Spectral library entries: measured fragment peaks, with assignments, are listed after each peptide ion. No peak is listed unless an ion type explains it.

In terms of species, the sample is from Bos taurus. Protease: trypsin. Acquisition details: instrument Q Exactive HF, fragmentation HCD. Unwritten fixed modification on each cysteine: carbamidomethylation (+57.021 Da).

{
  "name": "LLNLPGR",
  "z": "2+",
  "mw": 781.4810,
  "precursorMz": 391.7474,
  "mz_values": [556.318, 199.181, 175.119, 329.193, 669.403, 312.167, 442.277, 539.292, 227.178, 341.219, 158.093],
  "intensity_values": [1000, 768, 453, 346, 247, 222, 208, 158, 146, 88, 87],
  "assignment": ["y(5)", "a(2)", "y(1)", "y(3)", "y(6)", "y(3)-NH3", "y(4)", "y(5)-NH3", "b(2)", "b(3)", "y(1)-NH3"]
}
Confidence: 95%

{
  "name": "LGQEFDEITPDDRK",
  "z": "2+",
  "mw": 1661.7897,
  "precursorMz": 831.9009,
  "mz_values": [630.319, 731.363, 1088.521, 1235.583, 844.452, 973.490, 418.240, 299.172, 1364.632, 303.215, 428.215, 315.130, 147.112, 186.089, 129.102, 171.113],
  "intensity_values": [1000, 772, 601, 550, 517, 443, 429, 383, 357, 283, 222, 206, 202, 192, 138, 123],
  "assignment": ["y(5)", "y(6)", "y(9)", "y(10)", "y(7)", "y(8)", "y(3)", "b(3)", "y(11)", "y(2)", "b(4)", "internal GQE", "y(1)", "internal GQ", "y(1)-H2O", "b(2)"]
}
Confidence: 99%